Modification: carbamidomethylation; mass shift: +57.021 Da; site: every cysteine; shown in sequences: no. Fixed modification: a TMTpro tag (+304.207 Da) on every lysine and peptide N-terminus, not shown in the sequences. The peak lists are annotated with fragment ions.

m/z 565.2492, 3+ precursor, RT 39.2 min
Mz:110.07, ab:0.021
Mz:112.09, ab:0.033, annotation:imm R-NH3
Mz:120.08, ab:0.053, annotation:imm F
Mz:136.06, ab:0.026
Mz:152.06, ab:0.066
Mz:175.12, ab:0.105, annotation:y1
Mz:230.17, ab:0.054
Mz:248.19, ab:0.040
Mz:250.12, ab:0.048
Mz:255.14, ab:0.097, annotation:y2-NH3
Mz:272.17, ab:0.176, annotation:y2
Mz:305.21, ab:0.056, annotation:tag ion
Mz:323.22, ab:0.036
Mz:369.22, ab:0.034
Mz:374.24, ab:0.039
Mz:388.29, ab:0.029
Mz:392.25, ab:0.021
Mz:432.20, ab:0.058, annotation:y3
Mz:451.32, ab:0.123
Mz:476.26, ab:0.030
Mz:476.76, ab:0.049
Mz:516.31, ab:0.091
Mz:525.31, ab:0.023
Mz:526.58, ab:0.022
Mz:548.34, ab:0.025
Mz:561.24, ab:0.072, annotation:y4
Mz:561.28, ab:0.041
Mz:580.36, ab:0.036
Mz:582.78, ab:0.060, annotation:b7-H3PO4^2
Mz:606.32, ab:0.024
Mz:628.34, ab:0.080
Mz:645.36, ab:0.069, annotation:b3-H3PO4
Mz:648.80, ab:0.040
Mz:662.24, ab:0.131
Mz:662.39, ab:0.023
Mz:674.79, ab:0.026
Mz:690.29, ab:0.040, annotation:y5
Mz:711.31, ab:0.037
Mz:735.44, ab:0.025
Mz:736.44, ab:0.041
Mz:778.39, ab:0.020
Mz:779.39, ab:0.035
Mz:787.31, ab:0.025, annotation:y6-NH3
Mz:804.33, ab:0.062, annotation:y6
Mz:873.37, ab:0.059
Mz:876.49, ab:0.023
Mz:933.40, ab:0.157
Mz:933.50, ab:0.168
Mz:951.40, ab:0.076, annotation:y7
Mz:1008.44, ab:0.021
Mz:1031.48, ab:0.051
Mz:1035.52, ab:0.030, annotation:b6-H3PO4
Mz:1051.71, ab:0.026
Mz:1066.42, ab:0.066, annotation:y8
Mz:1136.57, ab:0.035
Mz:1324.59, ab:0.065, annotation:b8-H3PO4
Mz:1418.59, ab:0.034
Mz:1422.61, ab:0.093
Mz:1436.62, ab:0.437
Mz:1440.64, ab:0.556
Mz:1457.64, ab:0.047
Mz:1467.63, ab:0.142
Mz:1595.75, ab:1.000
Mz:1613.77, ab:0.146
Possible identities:
* S[Phospho]RDFNEECPR, 0.99
Mods: phosphorylation on S1; Calculated mass: 1692.7252 Da; Cleavages seen: 8 of 9; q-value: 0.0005; Protein match: Scaffold protein ILK (Ilk, O55222); Position in protein: 232-241; Organism: Mus musculus; Order not shown by the fragments: S1-R2

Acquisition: Sample species: Mus musculus. Digestion protease: trypsin. Instrument used: Orbitrap Fusion Lumos.